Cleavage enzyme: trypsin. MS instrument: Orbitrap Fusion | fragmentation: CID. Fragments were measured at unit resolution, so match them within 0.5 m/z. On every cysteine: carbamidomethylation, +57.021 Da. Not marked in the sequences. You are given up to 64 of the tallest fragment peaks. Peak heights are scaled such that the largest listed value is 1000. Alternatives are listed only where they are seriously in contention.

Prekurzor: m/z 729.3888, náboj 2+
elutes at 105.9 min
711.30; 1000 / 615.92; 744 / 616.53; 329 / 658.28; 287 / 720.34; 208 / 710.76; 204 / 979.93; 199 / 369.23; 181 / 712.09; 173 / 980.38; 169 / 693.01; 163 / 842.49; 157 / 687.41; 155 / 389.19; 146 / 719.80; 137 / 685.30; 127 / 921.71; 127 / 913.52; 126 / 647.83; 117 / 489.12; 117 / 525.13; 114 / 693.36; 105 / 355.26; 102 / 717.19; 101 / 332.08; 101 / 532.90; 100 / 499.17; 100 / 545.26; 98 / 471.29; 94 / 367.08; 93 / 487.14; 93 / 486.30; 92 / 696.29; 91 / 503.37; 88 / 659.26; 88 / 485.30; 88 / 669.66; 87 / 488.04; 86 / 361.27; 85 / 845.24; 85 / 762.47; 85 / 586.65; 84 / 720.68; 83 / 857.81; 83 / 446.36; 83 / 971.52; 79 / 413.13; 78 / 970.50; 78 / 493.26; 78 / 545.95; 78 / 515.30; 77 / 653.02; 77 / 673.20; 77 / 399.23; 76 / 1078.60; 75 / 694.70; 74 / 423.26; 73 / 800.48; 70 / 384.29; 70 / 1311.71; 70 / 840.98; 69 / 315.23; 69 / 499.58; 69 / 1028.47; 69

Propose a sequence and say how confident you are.
(pyro)-QGGYVQALINVNAK
Assignment confidence: 0.99

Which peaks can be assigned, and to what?
y3-NH3 315.23
y3 332.08
a4 361.27
b4 389.19
b5-NH3 471.29
y5 545.26
b6 615.92
y6 658.28
y6 isotope 659.26
b7 687.41
precursor-H2O 2+ 720.34
b8 800.48
y8 842.49
b9 913.52
y9 970.50
b13 1311.71

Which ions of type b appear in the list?
b4, b6, b7, b8, b9 and b13.